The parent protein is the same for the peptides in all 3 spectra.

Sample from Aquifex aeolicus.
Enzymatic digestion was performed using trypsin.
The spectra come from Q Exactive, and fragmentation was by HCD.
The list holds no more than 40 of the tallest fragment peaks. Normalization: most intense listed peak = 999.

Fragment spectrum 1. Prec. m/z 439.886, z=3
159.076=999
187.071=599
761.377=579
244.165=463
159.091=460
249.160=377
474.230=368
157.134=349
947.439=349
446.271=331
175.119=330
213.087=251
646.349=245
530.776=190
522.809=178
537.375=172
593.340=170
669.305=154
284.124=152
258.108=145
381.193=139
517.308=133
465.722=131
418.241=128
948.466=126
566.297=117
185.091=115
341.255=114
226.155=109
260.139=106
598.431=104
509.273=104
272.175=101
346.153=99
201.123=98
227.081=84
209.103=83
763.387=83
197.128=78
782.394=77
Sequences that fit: {"DAALWDEVKDR": "almost certain"}
Annotation: [(175.12, "y1"), (418.24, "y3"), (517.31, "y4"), (646.35, "y5"), (761.38, "y6"), (381.19, "y6++"), (474.23, "y7++"), (530.78, "y8++"), (566.30, "y9++"), (187.07, "b2"), (258.11, "b3"), (465.72, "y7-NH3++"), (159.08, "a2"), (159.09, "W immonium")]

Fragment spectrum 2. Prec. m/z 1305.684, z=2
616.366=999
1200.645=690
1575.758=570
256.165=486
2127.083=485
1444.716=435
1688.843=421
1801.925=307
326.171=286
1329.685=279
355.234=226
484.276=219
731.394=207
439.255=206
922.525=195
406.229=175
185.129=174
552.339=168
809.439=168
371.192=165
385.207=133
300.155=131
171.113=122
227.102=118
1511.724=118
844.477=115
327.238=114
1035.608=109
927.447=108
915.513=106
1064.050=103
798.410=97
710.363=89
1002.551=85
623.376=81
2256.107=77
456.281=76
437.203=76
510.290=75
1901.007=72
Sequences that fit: {"AIAVEPEVLLMDEPTSALDPISTAK": "almost certain"}
Annotation: [(406.23, "y4"), (616.37, "y6"), (731.39, "y7"), (844.48, "y8"), (915.51, "y9"), (1002.55, "y10"), (1200.65, "y12"), (1329.69, "y13"), (1444.72, "y14"), (1575.76, "y15"), (1688.84, "y16"), (1801.93, "y17"), (1901.01, "y18"), (2127.08, "y20"), (1064.05, "y20++"), (185.13, "b2"), (256.17, "b3"), (355.23, "b4"), (484.28, "b5"), (809.44, "b8"), (922.53, "b9"), (1035.61, "b10"), (327.24, "a4"), (456.28, "a5"), (171.11, "int. AV"), (227.10, "int. EP"), (300.16, "int. AVE"), (326.17, "int. VEP"), (439.26, "int. PEVL"), (552.34, "int. PEVLL")]

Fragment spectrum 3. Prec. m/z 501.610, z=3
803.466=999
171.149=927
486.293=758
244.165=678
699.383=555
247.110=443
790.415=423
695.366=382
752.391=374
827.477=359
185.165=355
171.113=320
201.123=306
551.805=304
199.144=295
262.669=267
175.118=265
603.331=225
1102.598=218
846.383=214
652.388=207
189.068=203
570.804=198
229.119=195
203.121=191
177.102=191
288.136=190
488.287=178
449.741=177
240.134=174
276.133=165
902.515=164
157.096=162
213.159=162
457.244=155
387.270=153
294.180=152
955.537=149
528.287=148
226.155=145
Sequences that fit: {"IGMVFQKPNPFPK": "almost certain"}
Annotation: [(244.17, "y2"), (488.29, "y4"), (699.38, "y6"), (827.48, "y7"), (955.54, "y8"), (1102.60, "y9"), (551.81, "y9++"), (695.37, "y12++"), (171.11, "b2"), (226.16, "y2-H2O"), (288.14, "int. GMV")]

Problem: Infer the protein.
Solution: Phosphate import ATP-binding protein PstB (pstB, O67154).

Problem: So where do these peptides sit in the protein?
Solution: IGMVFQKPNPFPK (93-105), DAALWDEVKDR (136-146), AIAVEPEVLLMDEPTSALDPISTAK (167-191).

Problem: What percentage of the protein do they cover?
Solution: The protein has 257 residues and they cover 49 of them (19%).